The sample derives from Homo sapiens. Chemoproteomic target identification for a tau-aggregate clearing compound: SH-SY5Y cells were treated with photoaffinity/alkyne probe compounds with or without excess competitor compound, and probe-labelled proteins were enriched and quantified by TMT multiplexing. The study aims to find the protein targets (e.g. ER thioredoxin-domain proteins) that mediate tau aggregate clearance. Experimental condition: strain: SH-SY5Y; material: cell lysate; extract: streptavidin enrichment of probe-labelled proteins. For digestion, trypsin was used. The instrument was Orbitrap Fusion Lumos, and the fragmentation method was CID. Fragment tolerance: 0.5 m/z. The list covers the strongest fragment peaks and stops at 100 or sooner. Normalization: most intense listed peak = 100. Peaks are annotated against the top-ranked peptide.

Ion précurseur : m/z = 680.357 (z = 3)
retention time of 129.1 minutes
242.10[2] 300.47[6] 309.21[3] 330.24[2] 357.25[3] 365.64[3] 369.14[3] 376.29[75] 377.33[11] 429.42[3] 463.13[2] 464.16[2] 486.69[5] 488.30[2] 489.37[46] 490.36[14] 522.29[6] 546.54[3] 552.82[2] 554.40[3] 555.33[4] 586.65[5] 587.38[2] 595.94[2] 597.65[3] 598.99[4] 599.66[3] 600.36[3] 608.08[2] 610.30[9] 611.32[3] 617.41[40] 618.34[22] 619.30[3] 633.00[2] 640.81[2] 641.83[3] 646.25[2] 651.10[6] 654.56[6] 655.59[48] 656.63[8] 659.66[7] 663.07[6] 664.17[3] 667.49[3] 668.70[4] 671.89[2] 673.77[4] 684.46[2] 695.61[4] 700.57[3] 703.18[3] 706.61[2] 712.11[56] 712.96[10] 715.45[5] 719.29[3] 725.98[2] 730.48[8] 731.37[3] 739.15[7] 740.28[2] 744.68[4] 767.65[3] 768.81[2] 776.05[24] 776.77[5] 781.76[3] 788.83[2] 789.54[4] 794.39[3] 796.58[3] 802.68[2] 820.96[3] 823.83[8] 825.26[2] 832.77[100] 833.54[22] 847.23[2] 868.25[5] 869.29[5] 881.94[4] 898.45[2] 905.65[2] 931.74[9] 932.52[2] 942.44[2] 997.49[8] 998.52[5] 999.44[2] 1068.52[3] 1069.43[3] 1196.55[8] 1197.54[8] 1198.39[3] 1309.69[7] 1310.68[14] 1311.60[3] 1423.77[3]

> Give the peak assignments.
376.29 y1 +K[+229.1629]
489.37 y2 +L
617.41 y3 +Q
730.48 y4 +L
715.45 y10++
463.13 b4
610.30 b5 +F
997.49 b8 +EEE
1068.52 b9 +A
1196.55 b10 +Q
1309.69 b11 +L
655.59 b11++
712.11 b12++ +L
776.05 b13++ +Q
832.77 b14++ +L
600.36 y3-NH3
377.33 y1 M+1
490.36 y2 M+1
611.32 b5 M+1
731.37 y4 M+1
998.52 b8 M+1

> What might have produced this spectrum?
VDM[+15.9949]TFEEEAQLLQLK[+229.1629]
ID confidence: 99%

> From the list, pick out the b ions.
b4, b5, b8, b9, b10, b11, b12, b13 and b14.